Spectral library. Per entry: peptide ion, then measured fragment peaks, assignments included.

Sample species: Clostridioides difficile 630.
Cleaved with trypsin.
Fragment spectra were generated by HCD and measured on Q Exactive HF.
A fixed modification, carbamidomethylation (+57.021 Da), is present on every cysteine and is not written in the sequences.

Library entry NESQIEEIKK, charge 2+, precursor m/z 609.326
102.056,431 = Imm-E
110.072,185
120.081,239
129.103,980 = y1-H2O+
130.087,500 = y1-NH3+
136.076,387
147.113,724 = y1+
171.077,272
183.113,367
199.072,304
201.124,753
216.098,919 = a2+
225.044,223
226.083,459 = b2-H2O+
239.095,162
244.093,681 = b2+
258.145,230
275.208,266 = y2+
372.177,219 = internal-IEE
377.203,150
381.178,184
388.293,167 = y3+
398.215,179
517.335,171 = y4+
587.273,209
646.377,394 = y5+
655.350,186
676.343,301
677.344,427
742.384,383
759.460,462 = y6+
840.409,230
870.504,190
887.520,224 = y7+
923.438,173
974.551,999 = y8+
988.450,296
1042.491,196
1070.493,237
1113.582,165
Confidence: 0.90